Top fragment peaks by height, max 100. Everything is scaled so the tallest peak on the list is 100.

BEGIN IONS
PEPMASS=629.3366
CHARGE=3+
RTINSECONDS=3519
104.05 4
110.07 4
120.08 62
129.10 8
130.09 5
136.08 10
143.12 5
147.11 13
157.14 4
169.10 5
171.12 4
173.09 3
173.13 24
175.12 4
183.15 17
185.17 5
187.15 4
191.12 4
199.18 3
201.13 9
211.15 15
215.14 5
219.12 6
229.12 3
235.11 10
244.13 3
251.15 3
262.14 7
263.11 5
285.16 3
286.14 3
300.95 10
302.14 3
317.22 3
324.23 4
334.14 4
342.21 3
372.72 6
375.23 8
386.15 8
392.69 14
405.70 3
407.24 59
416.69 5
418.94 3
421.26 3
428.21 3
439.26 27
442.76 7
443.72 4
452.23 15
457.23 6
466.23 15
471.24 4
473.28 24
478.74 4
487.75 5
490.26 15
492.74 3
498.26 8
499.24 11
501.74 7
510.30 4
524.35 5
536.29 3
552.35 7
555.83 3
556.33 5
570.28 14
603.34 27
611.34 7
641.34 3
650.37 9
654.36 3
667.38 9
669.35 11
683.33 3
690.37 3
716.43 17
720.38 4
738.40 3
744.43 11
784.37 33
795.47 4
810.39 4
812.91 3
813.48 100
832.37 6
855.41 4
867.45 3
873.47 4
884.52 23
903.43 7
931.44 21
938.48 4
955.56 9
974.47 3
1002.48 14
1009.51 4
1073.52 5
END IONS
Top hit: TM[+15.9949]HIAVDFAAPLLDIDK - 99%
PTMs: oxidation on M2
Formula: C85H136N20O26S
Theoretical neutral mass: 1884.9655 Da
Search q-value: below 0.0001
Source protein: Insulinase family protein (KII88_03205, A0AB35FYN2)
Residues: 22-38
Species: Leuconostoc gelidum
Precursor neutral mass: 1884.988 Da
Residues whose order the peaks leave open: T1-H3
Peak labels:
813.48: y7
120.08: immonium F
407.24: y7++
784.37: b7
439.26: internal-PLLD
603.34: y5
884.52: y8
931.44: b8
716.43: y6
183.15: internal-PL-CO
211.15: internal-PL
466.23: b8++
490.26: y4
1002.48: b9
570.28: b5
392.69: b7++
147.11: y1
499.24: b4
669.35: b6
235.11: internal-DF-CO
955.56: y9
201.13: internal-LD-CO
386.15: b3
375.23: y3
129.10: y1-H2O
552.35: internal-PLLDI
262.14: y2
501.74: b9++
442.76: y8++
219.12: internal-FA
457.23: internal-LDID
1073.52: b10
143.12: internal-AV-CO
263.11: internal-DF
130.09: y1-NH3
169.10: internal-AP
171.12: internal-AV
471.24: a4
938.48: b9-CH4SO
720.38: b7-CH4SO
110.07: immonium H
191.12: internal-FA-CO
104.05: immonium M
795.47: y7-H2O
324.23: internal-PLL
334.14: internal-DFA
229.12: internal-LD
244.13: y2-H2O
342.21: internal-LLD
492.74: b9-H2O++
251.15: internal-HI
421.26: internal-HIAV
286.14: internal-AVD

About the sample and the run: Experimental condition: material: bacterial cells; medium: meat simulation medium; time: exponential growth phase. Proteolytic enzyme: trypsin. Instrument used: Q Exactive HF-X. Fragmentation used: HCD.